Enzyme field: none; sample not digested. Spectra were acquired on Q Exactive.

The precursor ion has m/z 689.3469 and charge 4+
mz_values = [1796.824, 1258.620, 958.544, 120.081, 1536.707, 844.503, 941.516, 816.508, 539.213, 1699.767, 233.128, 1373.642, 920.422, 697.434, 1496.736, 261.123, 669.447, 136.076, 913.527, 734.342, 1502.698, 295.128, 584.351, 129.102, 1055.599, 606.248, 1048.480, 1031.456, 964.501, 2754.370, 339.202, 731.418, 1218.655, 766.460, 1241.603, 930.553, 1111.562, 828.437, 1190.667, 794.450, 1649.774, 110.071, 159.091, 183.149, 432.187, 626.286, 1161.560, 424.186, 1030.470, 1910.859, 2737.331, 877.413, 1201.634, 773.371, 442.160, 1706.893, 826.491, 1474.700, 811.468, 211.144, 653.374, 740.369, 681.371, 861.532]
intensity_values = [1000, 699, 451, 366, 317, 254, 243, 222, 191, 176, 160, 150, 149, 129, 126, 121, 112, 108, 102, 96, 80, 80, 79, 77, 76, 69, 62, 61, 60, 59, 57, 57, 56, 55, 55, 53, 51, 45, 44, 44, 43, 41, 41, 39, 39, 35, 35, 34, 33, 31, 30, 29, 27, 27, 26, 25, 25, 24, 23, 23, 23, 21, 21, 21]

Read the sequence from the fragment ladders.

The neutral mass of the precursor (m/z 689.3469, 4+) is 2753.358 Da.

y series, read from the C-terminus, starting from water plus a proton (19.018):
y2 295.128: +276.110 = possibly E + F
y3 432.187: +137.059 = H
y5 606.248: +174.061 = possibly S + S
y6 734.342: +128.094 = K
y7 920.422: +186.080 = W
y8 1048.480: +128.058 = Q
y9 1161.560: +113.080 = L/I
y10 1258.620: +97.060 = P
y11 1373.642: +115.022 = D
y12 1536.707: +163.065 = Y
y13 1699.767: +163.060 = Y
y14 1796.824: +97.057 = P
y15 1910.859: +114.035 = N
End of the y ladder to MH+: 843.51 = residues not identified by this step

b ions, from the N-terminus, starting at a proton (1.007):
b ion 584.351: +583.344 = residues not identified by this step
b ion 697.434: +113.083 = L/I
b ion 844.503: +147.069 = F
b ion 958.544: +114.041 = N
b ion 1055.599: +97.055 = P
b ion 1218.655: +163.056 = Y
b ion 1496.736: +278.081 = possibly D + Y, or M + M(+15.99)

Result: [583.344 Da]LFNPYYDPLQWK[174.061 Da]H[276.110 Da], incomplete where a mass is shown. L stands for leucine or isoleucine, which have the same mass.

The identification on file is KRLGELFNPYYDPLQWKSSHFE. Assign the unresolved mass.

Gap 583.344 -> KRLGE (583.344)
Gap 174.061 -> SS (174.064)
Gap 276.110 -> FE (276.111)
Its calculated mass is 2753.360 Da, and the precursor gives 2753.358.

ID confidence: high
Matched peaks: immonium H = 110.071, immonium F = 120.081, immonium Y = 136.076, immonium W = 159.091, internal PL-CO = 183.149, internal PL = 211.144, internal PY-CO = 233.128, internal PY = 261.123, y2 = 295.128, internal PLQ = 339.202, internal PYY = 424.186, y3 = 432.187, internal YYD = 442.160, internal PYYD = 539.213, b5 = 584.351, y5 = 606.248, internal PLQWK = 653.374, b6 = 697.434, y6 = 734.342, b12-NH3++ = 740.369, a7 = 816.508, b7-H2O = 826.491, b7 = 844.503, y7 = 920.422, a8 = 930.553, b8-NH3 = 941.516, b8 = 958.544, y8-H2O = 1030.470, y8-NH3 = 1031.456, y8 = 1048.480, b9 = 1055.599, y9 = 1161.560, a10 = 1190.667, b10-NH3 = 1201.634, b10 = 1218.655, y10-NH3 = 1241.603, y10 = 1258.620, y11 = 1373.642, b12 = 1496.736, y12 = 1536.707, y13 = 1699.767, b14 = 1706.893, y14 = 1796.824, y15 = 1910.859, prec = 2754.370